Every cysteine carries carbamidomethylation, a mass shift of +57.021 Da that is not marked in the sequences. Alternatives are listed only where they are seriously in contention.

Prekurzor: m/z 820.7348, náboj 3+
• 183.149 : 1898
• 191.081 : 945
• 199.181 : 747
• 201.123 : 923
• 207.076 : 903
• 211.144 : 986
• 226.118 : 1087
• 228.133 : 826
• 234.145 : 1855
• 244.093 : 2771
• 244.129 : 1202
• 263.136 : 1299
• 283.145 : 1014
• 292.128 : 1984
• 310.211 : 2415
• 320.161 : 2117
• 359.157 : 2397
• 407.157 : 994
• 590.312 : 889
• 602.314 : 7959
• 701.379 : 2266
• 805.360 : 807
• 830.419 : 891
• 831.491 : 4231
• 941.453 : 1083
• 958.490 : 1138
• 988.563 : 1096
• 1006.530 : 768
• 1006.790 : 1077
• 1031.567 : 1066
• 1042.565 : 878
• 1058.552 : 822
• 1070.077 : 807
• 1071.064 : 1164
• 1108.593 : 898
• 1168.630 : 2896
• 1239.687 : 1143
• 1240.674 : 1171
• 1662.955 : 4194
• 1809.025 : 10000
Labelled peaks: 602.314 y5, 701.379 y6, 830.419 y7, 958.490 y8, 191.081 b1, 244.129 y4-18^2, 941.453 y8-17, 359.157 int. QTE
Candidates:
* (+43.01)-FYQASTSELYGLVQEVPQTEK	0.35
* anything else	0.65

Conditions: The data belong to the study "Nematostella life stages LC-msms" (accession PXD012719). The origin of the sample is Nematostella vectensis. The proteins had been digested by trypsin. Instrument used: Q Exactive. Peaks come from MaxQuant's processed lists, in which most multiply charged fragments are given as 1+.